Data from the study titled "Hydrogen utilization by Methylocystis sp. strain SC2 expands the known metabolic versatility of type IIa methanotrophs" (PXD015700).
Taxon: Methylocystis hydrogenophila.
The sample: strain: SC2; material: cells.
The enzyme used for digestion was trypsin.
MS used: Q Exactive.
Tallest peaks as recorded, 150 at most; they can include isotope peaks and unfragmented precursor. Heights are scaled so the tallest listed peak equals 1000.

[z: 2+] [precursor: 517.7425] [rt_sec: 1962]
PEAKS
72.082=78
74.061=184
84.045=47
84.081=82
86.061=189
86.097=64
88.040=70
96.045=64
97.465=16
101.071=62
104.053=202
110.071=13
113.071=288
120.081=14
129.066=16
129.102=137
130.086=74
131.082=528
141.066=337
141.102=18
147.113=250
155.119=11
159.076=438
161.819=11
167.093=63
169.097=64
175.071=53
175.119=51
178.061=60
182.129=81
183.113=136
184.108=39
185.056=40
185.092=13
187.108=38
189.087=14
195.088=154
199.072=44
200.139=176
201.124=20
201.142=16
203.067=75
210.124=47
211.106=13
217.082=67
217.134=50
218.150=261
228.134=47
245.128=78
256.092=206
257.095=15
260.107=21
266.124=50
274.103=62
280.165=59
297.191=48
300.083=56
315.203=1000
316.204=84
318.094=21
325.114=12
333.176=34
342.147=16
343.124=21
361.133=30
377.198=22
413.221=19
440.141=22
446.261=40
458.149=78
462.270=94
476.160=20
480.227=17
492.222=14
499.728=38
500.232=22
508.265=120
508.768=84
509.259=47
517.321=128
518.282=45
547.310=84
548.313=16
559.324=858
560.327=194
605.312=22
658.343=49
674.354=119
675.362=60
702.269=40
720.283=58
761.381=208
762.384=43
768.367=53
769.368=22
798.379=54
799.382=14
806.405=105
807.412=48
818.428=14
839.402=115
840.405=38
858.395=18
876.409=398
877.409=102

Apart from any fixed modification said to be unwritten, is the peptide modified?
No, none to report.

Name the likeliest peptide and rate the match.
GTDSDPFPAK
How sure: very strong
Lower-ranked matches: none in contention

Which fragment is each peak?
74.061	immonium T
84.081	immonium K-NH3
88.040	immonium D
120.081	immonium F
129.102	y(1)-H2O
130.086	y(1)-NH3
131.082	a(2)
141.066	b(2)-H2O
141.102	internal PA-CO
147.113	y(1)
159.076	b(2)
169.097	internal PA
175.071	internal DS-CO
185.056	internal DS-H2O
189.087	internal TD-CO
199.072	internal TD-H2O
200.139	y(2)-H2O
201.124	y(2)-NH3
201.142	y(2)-H2O+i
203.067	internal DS
217.082	internal TD
217.134	internal PF-CO
218.150	y(2)
245.128	internal PF
256.092	b(3)-H2O
257.095	b(3)-H2O+i
274.103	b(3)
280.165	y(5)^2
297.191	y(3)-H2O
300.083	internal DSD-H2O
315.203	y(3)
316.204	y(3)+i
318.094	internal DSD
343.124	b(4)-H2O
361.133	b(4)
413.221	internal PFPA
458.149	b(5)-H2O
462.270	y(4)
476.160	b(5)
480.227	y(9)-H2O^2
559.324	y(5)
560.327	y(5)+i
674.354	y(6)
675.362	y(6)+i
702.269	b(7)-H2O
720.283	b(7)
761.381	y(7)
762.384	y(7)+i
858.395	y(8)-H2O
876.409	y(8)
877.409	y(8)+i

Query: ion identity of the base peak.
For m/z 315.203, the assignment is y(3): the last 3 residues (PAK), charge 1+.

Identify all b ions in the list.
b2, b3, b4, b5 and b7.

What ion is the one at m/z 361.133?
You are looking at b(4) at m/z 361.133, which corresponds to the first 4 residues (GTDS), charge 1+.

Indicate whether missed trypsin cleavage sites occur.
No site was missed.